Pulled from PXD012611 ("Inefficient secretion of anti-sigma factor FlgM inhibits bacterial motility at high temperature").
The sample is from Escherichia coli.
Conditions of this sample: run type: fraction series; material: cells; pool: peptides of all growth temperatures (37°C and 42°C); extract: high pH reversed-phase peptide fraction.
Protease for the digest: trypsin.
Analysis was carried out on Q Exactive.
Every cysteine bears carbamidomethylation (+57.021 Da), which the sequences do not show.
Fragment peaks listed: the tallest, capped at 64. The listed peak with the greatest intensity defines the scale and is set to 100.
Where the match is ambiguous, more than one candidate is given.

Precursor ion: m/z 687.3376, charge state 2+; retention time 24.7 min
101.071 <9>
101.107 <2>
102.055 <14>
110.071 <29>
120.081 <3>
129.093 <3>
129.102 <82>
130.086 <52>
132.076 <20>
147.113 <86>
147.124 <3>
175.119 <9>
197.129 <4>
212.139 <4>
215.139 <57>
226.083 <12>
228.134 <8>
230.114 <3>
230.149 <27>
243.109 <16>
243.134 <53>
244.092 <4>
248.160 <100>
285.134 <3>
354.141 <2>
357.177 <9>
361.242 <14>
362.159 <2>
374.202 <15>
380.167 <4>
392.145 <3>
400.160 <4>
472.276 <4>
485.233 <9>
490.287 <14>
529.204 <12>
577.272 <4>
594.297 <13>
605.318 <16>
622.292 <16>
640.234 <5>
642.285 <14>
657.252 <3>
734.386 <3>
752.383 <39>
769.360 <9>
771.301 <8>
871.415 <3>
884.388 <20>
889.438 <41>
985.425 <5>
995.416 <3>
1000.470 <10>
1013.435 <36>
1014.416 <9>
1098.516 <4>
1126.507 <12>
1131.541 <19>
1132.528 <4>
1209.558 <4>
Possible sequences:
- LENQHFDEITK - 99%
Mods: none | Theoretical neutral mass: 1372.6623 Da | Mass error: -1.2 ppm | Share of listed intensity explained: 87% | Protein: Cytochrome bo(3) ubiquinol oxidase subunit 1 (cyoB, P0ABJ0) | Protein's organism: Escherichia coli | Neutral mass: 1372.661 Da | Residues the ladder does not order: L1-E2
Explained peaks:
* 101.071 = immonium Q
* 101.107 = immonium K
* 102.055 = immonium E
* 110.071 = immonium H
* 120.081 = immonium F
* 129.102 = y1-H2O
* 130.086 = y1-NH3
* 147.113 = y1
* 215.139 = a2
* 226.083 = internal EN-H2O
* 230.149 = y2-H2O
* 243.109 = internal NQ
* 243.134 = b2
* 244.092 = internal EN
* 248.160 = y2
* 285.134 = internal HF
* 357.177 = b3
* 361.242 = y3
* 380.167 = internal NQH
* 392.145 = internal FDE
* 400.160 = internal HFD
* 472.276 = y4-H2O
* 485.233 = b4
* 490.287 = y4
* 529.204 = internal HFDE
* 594.297 = a5
* 605.318 = y5
* 622.292 = b5
* 752.383 = y6
* 769.360 = b6
* 884.388 = b7
* 889.438 = y7
* 995.416 = b8-H2O
* 1000.470 = y8-NH3
* 1013.435 = b8
* 1098.516 = a9
* 1126.507 = b9
* 1131.541 = y9
* 1209.558 = b10-H2O